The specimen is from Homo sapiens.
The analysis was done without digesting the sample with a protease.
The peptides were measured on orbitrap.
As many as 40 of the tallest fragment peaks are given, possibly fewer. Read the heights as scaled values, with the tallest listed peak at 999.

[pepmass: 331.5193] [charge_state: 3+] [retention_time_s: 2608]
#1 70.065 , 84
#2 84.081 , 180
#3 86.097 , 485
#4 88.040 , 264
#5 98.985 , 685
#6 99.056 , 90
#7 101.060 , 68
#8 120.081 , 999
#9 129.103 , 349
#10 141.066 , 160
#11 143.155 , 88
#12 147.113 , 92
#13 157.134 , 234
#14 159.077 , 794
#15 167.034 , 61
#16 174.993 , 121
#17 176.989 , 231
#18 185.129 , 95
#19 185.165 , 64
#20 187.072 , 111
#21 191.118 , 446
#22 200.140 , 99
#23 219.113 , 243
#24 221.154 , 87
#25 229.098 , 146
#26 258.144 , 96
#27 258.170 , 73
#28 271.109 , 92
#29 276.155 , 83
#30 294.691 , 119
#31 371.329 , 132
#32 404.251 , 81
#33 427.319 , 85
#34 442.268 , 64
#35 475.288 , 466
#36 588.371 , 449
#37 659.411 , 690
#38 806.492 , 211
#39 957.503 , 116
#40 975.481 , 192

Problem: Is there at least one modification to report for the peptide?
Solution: No, none.

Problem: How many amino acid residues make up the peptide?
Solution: Number of residues: 9.

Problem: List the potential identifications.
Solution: DAFALAKEK - 99%

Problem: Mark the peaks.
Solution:
  84.081 imm. K-17
  86.097 imm. L/I
  88.040 a1
  120.081 imm. F
  129.103 y1-18
  147.113 y1
  157.134 AL-28 internal
  159.077 a2
  185.129 AL internal
  187.072 b2
  191.118 AF-28 internal
  200.140 AK internal
  219.113 AF internal
  258.144 y2-18
  276.155 y2
  294.691 y5^2
  404.251 y3
  442.268 LAKE internal
  475.288 y4
  588.371 y5
  659.411 y6